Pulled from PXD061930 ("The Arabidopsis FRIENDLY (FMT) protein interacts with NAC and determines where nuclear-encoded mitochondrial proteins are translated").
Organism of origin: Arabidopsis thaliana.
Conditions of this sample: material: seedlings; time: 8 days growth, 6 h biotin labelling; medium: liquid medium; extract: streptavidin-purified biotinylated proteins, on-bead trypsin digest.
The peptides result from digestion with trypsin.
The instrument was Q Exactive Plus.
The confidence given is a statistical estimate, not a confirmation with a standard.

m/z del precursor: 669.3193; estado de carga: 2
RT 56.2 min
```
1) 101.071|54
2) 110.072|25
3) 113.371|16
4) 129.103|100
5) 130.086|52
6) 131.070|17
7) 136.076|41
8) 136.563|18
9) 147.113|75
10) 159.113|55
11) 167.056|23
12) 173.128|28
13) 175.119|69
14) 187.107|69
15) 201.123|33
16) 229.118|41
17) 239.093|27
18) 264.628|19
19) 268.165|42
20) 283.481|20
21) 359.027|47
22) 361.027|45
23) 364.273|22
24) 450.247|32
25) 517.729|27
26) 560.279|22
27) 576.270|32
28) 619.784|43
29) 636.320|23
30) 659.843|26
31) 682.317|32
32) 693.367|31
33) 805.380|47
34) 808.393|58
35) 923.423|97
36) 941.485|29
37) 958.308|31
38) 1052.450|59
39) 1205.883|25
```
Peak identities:
* 175.119 = y1 +R
* 450.247 = y3 +FQ
* 693.367 = y5 +KD
* 808.393 = y6 +D
* 923.423 = y7 +N(deam)
* 576.270 = y9(2+) +VE
* 619.784 = y10(2+) +S
* 187.107 = b2 +VS
* 517.729 = y8-H2O(2+)
* 268.165 = b3-H2O
* 159.113 = a2
* 101.071 = imm(Q)
Candidate peptides: {"VSVEN(deam)DKDFQR": "almost certain"}
Formula: C56H88N16O22 | Calculated monoisotopic mass: 1336.6259 Da | Observed mass: 1336.624 Da | Stretches of unproven order: V3-E4, K7-D8, F9-Q10